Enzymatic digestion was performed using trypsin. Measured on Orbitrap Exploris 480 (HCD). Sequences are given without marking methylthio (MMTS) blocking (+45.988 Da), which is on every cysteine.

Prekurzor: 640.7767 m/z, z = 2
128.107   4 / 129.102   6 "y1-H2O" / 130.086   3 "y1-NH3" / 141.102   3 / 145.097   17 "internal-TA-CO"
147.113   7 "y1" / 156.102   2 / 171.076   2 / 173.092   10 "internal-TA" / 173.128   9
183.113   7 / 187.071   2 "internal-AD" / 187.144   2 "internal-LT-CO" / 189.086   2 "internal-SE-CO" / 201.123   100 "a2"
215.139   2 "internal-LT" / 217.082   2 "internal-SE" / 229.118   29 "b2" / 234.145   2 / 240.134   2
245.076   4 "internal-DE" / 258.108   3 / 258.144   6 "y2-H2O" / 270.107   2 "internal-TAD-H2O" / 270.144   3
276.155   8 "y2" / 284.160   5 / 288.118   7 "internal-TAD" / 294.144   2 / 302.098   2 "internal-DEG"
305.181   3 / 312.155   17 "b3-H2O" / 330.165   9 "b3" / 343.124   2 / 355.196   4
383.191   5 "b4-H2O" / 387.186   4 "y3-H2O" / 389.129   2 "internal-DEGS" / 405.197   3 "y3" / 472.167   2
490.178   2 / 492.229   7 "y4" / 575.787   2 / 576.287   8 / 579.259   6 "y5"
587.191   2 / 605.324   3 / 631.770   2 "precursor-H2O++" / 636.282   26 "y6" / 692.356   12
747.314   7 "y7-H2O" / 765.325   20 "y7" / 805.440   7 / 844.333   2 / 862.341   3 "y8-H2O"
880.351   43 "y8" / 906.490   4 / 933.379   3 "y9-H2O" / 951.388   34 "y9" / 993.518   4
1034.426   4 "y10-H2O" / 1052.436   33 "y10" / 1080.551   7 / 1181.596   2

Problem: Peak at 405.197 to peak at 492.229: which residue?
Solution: The separation is 87.032, consistent with serine (S) at residue mass 87.032.

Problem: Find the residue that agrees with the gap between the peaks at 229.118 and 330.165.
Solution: The distance between the peaks is 101.047, which fits the residue mass of threonine (T), 101.048.

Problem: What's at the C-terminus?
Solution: Lysine (K).

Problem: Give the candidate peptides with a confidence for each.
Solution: DLTADEGSSEEK (very strong, 99%)

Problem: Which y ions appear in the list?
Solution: y1, y2, y3, y4, y5, y6, y7, y8, y9 and y10.

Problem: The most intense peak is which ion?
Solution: The signal at m/z 201.123 is annotated a2: the first 2 residues (DL), charge 1+, minus CO.

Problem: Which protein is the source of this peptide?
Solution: Uncharacterized protein (MARPO_0081s0068, A0A2R6WKH0), residues 2161 to 2172.